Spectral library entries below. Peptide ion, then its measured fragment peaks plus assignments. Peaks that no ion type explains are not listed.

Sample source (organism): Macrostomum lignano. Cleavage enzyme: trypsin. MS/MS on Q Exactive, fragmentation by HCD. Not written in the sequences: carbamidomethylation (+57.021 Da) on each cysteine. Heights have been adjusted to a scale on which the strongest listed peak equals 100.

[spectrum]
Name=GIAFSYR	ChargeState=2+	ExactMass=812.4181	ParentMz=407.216
mz | height | annotation
:-: | :-: | :-:
143.118 | 100 | a2
643.319 | 48 | y5
120.081 | 36 | immonium F
171.113 | 30 | b2
175.119 | 22 | y1
572.282 | 18 | y4
425.214 | 15 | y3
136.076 | 12 | immonium Y
191.118 | 9 | int AF-CO
158.092 | 8 | y1-NH3
223.108 | 6 | int SY-CO
207.113 | 6 | int FS-CO
321.155 | 6 | y2-NH3
219.113 | 5 | int AF
242.150 | 4 | b3
251.102 | 4 | int SY
338.182 | 3 | y2
306.144 | 3 | int AFS
112.087 | 2 | immonium R-NH3
235.107 | 2 | int FS
214.155 | 2 | a3
224.139 | 2 | b3-H2O
555.257 | 2 | y4-NH3
Chance of being right: 95%

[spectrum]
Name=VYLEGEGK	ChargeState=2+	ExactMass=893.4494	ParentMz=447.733
mz | height | annotation
:-: | :-: | :-:
136.076 | 100 | immonium Y
235.144 | 59 | a2
632.326 | 45 | y6
390.199 | 28 | y4
204.135 | 26 | y2
519.242 | 20 | y5
129.102 | 18 | y1-H2O
795.390 | 17 | y7
263.139 | 16 | b2
501.232 | 10 | y5-H2O
243.134 | 8 | int LE
249.160 | 8 | int YL-CO
147.113 | 8 | y1
130.086 | 6 | y1-NH3
186.124 | 6 | y2-H2O
215.139 | 5 | int LE-CO
187.072 | 5 | int EG
315.166 | 5 | y3-H2O
102.055 | 4 | immonium E
300.156 | 4 | int LEG
333.178 | 4 | y3
429.198 | 3 | int LEGE
614.315 | 3 | y6-H2O
187.108 | 3 | y2-NH3
372.190 | 3 | y4-H2O
277.155 | 3 | int YL
244.093 | 2 | int GEG
159.076 | 2 | int EG-CO
316.114 | 1 | int EGE
Chance of being right: 99%

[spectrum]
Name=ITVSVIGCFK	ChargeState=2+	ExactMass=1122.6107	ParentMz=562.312
mz | height | annotation
:-: | :-: | :-:
187.144 | 100 | a2
810.418 | 96 | y7
197.129 | 93 | b2-H2O
511.233 | 83 | y4
215.139 | 75 | b2
624.318 | 73 | y5
909.485 | 50 | y8
173.128 | 47 | int TV-CO
294.181 | 39 | y2
723.387 | 33 | y6
296.197 | 29 | b3-H2O
129.102 | 24 | y1-H2O
187.108 | 24 | int VS
454.212 | 23 | y3
201.124 | 20 | int TV
1010.535 | 20 | y9
120.081 | 18 | immonium F
383.228 | 16 | b4-H2O
218.059 | 15 | int GC
331.143 | 14 | int IGC
159.113 | 14 | int VS-CO
130.086 | 13 | y1-NH3
147.113 | 10 | y1
300.192 | 9 | int SVI
Chance of being right: 99%